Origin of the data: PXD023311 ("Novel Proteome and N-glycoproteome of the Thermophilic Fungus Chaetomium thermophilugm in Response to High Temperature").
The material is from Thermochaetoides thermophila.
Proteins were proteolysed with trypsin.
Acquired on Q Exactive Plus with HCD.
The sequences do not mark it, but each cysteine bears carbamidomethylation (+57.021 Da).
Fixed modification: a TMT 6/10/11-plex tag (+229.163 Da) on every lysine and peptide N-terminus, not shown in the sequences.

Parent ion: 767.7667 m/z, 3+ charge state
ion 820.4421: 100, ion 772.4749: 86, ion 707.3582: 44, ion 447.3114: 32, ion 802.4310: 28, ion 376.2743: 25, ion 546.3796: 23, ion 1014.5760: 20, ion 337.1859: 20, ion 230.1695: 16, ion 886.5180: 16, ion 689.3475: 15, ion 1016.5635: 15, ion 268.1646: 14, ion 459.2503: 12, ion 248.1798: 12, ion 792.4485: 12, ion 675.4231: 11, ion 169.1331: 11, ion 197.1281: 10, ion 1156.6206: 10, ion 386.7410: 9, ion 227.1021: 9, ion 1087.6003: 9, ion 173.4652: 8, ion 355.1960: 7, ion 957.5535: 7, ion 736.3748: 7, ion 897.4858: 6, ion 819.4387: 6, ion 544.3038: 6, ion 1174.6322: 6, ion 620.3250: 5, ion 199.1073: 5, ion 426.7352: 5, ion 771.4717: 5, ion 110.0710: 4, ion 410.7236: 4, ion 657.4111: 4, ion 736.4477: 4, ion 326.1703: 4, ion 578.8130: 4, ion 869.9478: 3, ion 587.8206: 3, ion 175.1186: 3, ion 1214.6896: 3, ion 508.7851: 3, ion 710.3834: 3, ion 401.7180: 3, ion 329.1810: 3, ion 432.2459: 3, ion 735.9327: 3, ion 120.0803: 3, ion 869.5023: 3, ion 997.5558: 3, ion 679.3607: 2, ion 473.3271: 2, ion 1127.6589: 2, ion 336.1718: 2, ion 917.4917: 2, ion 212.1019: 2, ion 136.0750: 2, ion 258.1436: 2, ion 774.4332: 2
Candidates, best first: {"MASTSIPVASLGANPEVAK": "99%"}
Chemical formula: C95[13C]8H175N23[15N]2O31S
Mass error: -1.4 ppm
Share of listed intensity explained: 81%
Cleavages seen: 16 of 18
Protein: Uncharacterized protein (CTHT_0000280, G0RXT1)
Position in protein: 1-19
Species: Chaetomium thermophilum
Measured neutral mass: 2300.278 Da
Assignments: 376.2743 y_1; 447.3114 y_2; 546.3796 y_3; 675.4231 y_4; 772.4749 y_5; 386.7410 y_5(2+); 886.5180 y_6; 957.5535 y_7; 1014.5760 y_8; 1127.6589 y_9; 1214.6896 y_10; 432.2459 b_2; 620.3250 b_4; 707.3582 b_5; 820.4421 b_6; 917.4917 b_7; 1016.5635 b_8; 1087.6003 b_9; 1174.6322 b_10; 657.4111 y_4-H2O; 997.5558 y_8-NH3; 689.3475 b_5-H2O; 802.4310 b_6-H2O; 1156.6206 b_10-H2O; 679.3607 a_5; 792.4485 a_6; 169.1331 int. PV-CO; 197.1281 int. PV; 199.1073 int. PE-CO; 212.1019 int. NP; 227.1021 int. PE; 258.1436 int. VAS; 268.1646 int. PVA; 326.1703 int. PEV; 329.1810 int. ASLG; 355.1960 int. PVAS; 230.1695 cleaved tag